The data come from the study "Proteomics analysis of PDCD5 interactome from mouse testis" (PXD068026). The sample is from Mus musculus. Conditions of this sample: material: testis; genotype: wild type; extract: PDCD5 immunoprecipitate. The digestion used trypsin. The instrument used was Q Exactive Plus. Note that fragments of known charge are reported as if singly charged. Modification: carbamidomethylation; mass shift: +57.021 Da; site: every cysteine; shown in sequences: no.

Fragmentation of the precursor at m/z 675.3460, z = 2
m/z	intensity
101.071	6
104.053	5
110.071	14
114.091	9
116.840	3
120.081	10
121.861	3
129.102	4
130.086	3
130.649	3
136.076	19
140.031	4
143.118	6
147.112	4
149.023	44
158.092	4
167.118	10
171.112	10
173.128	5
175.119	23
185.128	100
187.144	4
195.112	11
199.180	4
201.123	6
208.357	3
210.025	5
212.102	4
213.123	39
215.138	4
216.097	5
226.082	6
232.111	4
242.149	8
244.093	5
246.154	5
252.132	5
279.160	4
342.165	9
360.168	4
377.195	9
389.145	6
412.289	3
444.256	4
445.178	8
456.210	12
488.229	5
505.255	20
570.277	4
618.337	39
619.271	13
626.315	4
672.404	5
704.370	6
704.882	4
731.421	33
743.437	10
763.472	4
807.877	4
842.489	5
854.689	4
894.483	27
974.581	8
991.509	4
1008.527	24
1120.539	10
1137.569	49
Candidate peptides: {"(+42.01)-AVENYLIQMAR": 0.80}
Annotation: 185.128 -> a2, 1137.569 -> y9, 618.337 -> y5, 213.123 -> b2, 731.421 -> y6, 894.483 -> y7, 1008.527 -> y8, 175.119 -> y1, 505.255 -> y4, 136.076 -> Imm-Y, 619.271 -> b5, 456.210 -> b4, 195.112 -> b2-18, 1120.539 -> y9-17, 342.165 -> b3, 377.195 -> y3, 242.149 -> int(IQ), 226.082 -> int(EN-18), 101.071 -> Imm-Q, 104.053 -> Imm-M, 244.093 -> int(EN), 216.097 -> int(EN-28), 246.154 -> y2, 488.229 -> y4-17, 158.092 -> y1-17, 360.168 -> y3-17, 991.509 -> y8-17